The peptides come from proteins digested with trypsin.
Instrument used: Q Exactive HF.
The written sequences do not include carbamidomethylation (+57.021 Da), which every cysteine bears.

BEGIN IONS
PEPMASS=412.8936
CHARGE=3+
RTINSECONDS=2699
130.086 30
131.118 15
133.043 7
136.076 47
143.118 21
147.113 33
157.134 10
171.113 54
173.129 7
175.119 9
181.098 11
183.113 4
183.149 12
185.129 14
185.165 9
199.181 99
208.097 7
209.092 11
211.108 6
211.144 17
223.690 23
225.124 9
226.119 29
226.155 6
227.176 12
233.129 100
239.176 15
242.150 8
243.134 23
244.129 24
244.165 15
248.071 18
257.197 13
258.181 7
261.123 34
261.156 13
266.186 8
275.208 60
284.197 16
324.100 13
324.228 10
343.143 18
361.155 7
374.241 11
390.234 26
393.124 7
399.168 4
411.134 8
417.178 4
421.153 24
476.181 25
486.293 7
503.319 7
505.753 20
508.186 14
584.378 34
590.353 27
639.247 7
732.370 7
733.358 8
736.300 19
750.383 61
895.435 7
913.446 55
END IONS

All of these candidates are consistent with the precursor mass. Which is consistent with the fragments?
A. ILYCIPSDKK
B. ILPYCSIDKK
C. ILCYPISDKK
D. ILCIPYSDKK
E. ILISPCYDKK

Candidate B: ILPYCSIDKK. Number of matched b and y ions: 5 for A, 10 for B, 6 for C, 5 for D and 5 for E.

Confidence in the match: 99%
Identified fragments: 130.086 is y1-NH3, 133.043 is immonium C(cam), 136.076 is immonium Y, 147.113 is y1, 183.149 is internal LP-CO, 199.181 is a2, 211.144 is internal LP, 227.176 is b2, 233.129 is internal PY-CO, 244.129 is internal DK, 248.071 is internal CS, 257.197 is y2-H2O, 258.181 is y2-NH3, 261.123 is internal PY, 275.208 is y2, 324.100 is internal YC, 324.228 is b3, 343.143 is internal CSI-H2O, 361.155 is internal CSI, 390.234 is y3, 393.124 is internal YCS-H2O, 411.134 is internal YCS, 421.153 is internal PYC, 476.181 is internal CSID, 486.293 is y4-NH3, 503.319 is y4, 505.753 is y8^2, 508.186 is internal PYCS, 590.353 is y5, 732.370 is y6-H2O, 733.358 is y6-NH3, 736.300 is internal PYCSID, 750.383 is y6, 895.435 is y7-H2O, 913.446 is y7